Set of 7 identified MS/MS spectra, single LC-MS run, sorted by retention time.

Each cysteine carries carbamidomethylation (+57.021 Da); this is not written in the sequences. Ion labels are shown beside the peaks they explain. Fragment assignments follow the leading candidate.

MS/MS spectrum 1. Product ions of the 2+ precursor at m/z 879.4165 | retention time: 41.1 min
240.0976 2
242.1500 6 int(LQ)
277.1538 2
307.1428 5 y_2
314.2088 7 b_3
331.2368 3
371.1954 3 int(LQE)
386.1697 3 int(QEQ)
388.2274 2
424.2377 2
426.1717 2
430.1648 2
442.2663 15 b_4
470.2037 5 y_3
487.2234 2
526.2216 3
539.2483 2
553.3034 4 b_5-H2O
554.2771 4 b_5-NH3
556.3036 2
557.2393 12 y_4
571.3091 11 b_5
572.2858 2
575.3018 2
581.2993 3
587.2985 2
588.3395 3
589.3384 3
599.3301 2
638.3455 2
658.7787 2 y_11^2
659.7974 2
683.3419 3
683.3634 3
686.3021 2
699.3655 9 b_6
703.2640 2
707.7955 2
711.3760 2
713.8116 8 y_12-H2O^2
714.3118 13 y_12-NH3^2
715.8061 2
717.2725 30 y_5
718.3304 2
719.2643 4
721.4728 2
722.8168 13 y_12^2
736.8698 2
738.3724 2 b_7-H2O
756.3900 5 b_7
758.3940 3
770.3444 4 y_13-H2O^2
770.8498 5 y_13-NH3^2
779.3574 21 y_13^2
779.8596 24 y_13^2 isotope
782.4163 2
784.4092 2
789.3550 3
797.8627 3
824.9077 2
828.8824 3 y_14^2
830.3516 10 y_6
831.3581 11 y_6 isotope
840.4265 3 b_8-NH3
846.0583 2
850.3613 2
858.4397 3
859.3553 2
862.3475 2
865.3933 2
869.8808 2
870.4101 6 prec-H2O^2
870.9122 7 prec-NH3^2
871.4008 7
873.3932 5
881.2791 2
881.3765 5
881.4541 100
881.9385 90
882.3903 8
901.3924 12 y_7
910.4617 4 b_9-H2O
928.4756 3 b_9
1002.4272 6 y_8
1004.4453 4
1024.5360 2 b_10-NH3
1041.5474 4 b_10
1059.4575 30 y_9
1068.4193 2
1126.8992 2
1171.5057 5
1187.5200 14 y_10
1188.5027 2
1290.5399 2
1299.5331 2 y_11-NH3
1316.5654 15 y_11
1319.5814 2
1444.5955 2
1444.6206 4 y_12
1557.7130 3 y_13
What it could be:
1. TVLQEQGTALCSYCK [99%]
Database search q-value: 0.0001 | Precursor neutral mass: 1756.818 Da

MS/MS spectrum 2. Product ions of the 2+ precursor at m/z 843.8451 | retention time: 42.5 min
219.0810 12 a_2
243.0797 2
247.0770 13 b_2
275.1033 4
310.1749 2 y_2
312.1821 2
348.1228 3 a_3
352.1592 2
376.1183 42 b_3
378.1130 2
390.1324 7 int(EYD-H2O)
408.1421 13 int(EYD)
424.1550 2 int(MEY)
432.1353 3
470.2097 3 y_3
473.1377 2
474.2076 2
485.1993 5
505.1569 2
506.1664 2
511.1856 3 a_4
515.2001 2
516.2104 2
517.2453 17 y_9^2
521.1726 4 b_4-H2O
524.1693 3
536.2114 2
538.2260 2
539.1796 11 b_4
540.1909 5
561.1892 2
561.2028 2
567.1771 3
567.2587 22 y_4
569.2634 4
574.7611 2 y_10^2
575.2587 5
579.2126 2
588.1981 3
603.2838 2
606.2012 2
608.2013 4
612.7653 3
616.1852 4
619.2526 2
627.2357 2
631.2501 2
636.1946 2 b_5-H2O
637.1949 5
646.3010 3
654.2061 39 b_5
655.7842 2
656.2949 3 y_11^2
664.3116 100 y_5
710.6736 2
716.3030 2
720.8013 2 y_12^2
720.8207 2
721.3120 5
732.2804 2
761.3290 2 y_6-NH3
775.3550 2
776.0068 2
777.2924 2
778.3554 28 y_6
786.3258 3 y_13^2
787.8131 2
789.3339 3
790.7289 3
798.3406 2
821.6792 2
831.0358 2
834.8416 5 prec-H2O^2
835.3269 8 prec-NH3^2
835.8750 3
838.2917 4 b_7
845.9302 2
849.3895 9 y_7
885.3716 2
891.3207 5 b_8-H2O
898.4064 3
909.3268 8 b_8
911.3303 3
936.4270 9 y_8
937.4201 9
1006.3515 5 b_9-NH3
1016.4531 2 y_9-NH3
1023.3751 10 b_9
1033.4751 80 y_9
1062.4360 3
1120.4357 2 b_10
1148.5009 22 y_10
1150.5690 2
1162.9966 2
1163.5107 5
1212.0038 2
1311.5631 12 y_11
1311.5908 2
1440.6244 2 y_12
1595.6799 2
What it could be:
1. DMEYDPSANPPCYK [99%]
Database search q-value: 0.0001 | Precursor neutral mass: 1685.676 Da

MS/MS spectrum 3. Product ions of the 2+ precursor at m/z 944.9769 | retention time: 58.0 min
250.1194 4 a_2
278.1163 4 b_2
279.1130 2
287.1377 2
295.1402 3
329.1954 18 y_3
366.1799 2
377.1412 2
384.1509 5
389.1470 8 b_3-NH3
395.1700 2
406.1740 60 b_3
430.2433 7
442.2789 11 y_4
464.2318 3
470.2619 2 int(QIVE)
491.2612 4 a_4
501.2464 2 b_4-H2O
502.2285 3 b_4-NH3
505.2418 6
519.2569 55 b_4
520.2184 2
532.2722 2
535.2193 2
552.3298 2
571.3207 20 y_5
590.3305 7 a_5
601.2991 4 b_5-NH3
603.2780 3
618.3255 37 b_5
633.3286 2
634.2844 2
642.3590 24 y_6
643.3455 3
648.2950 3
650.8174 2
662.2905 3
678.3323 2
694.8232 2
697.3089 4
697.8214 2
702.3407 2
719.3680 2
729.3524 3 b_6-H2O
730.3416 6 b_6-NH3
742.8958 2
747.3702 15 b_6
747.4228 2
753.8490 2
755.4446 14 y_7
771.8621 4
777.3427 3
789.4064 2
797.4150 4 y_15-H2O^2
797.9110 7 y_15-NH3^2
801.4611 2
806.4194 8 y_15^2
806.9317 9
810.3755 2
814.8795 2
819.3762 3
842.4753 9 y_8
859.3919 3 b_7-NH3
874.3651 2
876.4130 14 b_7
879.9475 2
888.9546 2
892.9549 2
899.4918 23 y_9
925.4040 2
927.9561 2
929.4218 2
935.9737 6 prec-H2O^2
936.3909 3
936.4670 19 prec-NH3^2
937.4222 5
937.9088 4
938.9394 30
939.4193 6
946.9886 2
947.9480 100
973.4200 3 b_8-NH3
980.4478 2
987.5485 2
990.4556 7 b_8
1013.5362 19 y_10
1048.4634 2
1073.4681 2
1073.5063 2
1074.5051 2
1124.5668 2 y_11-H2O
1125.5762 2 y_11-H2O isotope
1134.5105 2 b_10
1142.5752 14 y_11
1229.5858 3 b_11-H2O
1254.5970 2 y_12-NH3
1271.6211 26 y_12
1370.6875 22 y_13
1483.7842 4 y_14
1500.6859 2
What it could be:
1. NYQIVEENGSLAEIGPR [99%]
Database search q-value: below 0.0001 | Precursor neutral mass: 1887.939 Da

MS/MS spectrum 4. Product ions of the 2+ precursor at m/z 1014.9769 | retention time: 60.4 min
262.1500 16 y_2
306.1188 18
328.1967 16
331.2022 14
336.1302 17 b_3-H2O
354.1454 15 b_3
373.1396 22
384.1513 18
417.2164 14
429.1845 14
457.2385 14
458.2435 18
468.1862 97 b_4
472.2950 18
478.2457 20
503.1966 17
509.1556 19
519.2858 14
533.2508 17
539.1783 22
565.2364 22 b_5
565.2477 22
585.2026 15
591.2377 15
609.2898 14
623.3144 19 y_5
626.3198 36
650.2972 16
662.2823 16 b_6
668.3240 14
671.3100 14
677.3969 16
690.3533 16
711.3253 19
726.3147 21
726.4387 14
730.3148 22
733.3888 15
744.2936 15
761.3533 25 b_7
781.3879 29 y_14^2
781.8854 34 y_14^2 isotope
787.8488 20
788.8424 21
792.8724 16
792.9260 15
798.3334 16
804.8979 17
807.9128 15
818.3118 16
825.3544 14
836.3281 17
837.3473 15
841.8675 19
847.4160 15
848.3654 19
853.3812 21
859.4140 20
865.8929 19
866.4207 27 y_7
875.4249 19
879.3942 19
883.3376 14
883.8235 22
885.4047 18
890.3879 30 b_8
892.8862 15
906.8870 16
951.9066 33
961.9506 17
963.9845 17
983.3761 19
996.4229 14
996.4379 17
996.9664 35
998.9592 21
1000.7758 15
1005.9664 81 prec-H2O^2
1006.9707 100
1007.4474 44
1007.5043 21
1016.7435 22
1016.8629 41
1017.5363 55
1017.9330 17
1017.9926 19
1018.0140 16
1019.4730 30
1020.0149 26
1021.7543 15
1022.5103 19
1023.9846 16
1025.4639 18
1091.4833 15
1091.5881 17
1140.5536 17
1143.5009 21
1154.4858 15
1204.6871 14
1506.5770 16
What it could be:
1. HSENPPVESSVGWVFDSR [99%]
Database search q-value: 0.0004 | Precursor neutral mass: 2027.939 Da

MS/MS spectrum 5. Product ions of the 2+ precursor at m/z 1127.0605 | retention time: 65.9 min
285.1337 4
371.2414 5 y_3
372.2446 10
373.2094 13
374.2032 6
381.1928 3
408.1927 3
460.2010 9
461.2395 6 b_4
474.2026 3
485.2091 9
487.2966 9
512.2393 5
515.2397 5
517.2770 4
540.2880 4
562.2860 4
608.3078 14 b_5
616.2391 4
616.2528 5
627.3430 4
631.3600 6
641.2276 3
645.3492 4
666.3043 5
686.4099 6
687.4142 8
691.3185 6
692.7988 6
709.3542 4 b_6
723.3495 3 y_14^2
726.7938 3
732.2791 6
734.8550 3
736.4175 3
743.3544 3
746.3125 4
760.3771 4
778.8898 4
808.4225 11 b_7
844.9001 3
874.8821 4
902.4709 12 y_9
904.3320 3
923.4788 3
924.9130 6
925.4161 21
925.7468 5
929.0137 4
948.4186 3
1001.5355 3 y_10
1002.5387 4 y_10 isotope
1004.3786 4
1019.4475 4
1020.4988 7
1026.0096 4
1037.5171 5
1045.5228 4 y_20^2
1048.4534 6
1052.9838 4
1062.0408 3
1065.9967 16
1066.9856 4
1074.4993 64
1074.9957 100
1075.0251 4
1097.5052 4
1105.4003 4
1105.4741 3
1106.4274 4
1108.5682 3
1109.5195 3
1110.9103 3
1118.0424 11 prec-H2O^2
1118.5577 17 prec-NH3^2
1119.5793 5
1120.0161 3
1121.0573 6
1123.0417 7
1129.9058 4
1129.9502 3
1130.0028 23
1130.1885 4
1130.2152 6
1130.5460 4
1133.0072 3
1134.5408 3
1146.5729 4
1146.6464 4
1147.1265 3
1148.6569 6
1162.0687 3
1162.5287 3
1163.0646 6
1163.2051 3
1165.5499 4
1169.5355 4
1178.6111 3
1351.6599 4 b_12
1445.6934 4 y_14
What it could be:
1. YPSLFTVNNDTVSANSATPVR [90%]
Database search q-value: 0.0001 | Precursor neutral mass: 2252.106 Da

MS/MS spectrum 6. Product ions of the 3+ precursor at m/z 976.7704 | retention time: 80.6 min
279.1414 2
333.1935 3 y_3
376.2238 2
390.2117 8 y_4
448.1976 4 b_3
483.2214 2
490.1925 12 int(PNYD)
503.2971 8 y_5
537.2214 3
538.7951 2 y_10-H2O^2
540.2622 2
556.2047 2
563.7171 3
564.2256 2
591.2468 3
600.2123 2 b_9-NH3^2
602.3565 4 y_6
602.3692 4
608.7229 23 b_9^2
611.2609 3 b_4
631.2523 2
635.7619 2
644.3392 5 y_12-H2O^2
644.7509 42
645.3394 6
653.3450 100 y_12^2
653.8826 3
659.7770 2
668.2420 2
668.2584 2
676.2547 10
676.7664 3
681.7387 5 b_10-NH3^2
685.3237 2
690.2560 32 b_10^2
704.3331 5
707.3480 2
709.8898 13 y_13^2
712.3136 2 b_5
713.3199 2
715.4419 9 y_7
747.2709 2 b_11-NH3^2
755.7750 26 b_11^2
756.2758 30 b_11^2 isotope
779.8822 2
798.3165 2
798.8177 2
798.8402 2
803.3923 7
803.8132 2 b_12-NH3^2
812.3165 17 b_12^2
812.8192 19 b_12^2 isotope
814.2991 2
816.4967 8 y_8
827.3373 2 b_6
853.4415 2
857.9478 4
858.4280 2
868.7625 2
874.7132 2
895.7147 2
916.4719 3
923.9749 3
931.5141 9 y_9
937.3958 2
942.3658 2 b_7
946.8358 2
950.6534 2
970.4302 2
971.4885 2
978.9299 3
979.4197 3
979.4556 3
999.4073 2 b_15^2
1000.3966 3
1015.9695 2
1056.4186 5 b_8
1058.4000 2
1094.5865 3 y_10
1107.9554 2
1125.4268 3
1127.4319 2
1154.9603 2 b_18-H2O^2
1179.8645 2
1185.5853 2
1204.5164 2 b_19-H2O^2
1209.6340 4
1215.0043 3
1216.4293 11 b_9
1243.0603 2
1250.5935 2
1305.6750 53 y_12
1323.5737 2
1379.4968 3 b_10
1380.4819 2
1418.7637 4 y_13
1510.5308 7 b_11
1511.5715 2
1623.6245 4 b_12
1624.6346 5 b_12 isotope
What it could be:
1. HFYYTDDNCYMIPNYDTIVLGGTR [99%]
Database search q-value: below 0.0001 | Precursor neutral mass: 2927.289 Da

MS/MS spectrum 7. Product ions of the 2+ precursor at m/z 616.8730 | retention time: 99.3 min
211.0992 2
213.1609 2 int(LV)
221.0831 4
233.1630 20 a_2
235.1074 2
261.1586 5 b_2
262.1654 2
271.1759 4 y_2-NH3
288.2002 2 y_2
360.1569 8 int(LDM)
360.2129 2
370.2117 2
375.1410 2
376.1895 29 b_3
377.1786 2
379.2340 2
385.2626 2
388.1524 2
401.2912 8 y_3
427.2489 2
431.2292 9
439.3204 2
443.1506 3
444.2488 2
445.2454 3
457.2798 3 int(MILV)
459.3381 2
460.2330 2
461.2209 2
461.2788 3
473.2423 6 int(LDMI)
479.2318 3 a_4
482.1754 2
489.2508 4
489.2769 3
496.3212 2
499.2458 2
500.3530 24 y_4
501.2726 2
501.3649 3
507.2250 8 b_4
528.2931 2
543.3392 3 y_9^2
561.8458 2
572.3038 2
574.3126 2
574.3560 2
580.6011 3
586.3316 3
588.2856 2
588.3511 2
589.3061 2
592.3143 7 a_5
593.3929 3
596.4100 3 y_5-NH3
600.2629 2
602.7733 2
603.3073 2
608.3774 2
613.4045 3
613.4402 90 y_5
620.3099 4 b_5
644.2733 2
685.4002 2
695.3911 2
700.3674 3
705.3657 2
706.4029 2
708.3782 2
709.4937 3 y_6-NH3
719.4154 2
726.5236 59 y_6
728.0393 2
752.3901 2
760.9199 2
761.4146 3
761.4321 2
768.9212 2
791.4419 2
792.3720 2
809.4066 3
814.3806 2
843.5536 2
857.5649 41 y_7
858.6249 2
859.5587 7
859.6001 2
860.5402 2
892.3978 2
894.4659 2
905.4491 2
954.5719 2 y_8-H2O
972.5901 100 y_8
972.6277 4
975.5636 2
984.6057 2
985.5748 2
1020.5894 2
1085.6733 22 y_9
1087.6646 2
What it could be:
1. FLDMILVLLR [99%]
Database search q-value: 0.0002 | Precursor neutral mass: 1231.731 Da

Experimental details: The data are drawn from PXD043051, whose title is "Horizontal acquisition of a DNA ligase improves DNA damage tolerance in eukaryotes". The sample was obtained from Adineta vaga. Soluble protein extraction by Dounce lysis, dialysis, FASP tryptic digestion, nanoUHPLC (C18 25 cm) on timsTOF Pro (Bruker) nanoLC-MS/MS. The digesting enzyme was trypsin. Spectrometer: timsTOF Pro.